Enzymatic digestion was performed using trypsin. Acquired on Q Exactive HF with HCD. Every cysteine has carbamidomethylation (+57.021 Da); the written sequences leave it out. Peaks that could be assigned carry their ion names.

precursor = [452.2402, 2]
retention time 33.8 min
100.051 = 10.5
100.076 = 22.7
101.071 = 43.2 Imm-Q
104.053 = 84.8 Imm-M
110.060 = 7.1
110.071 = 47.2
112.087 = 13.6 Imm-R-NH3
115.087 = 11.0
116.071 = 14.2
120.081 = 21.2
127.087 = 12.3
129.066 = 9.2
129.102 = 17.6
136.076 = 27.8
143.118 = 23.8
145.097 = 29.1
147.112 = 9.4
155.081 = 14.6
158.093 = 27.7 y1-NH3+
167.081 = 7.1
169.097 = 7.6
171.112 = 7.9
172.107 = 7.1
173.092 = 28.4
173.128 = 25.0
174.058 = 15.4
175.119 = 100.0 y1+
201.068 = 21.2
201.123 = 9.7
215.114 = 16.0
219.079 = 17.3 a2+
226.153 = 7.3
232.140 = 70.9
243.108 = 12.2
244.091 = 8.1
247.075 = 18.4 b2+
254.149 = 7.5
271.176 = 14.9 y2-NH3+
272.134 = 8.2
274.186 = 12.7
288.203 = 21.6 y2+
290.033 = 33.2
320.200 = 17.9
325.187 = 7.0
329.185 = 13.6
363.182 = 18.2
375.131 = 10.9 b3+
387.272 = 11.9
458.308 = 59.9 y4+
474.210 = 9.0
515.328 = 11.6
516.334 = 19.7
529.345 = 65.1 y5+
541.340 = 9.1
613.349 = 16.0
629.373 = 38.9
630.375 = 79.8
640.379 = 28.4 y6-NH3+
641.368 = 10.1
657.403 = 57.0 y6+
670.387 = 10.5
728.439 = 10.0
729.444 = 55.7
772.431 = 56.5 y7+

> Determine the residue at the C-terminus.
R, arginine.

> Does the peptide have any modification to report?
No modifications to list.

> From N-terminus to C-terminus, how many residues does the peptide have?
Its length is 8 residues.

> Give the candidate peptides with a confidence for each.
MDQAGIIR, 99%

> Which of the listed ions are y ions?
y1, y2, y4, y5, y6 and y7.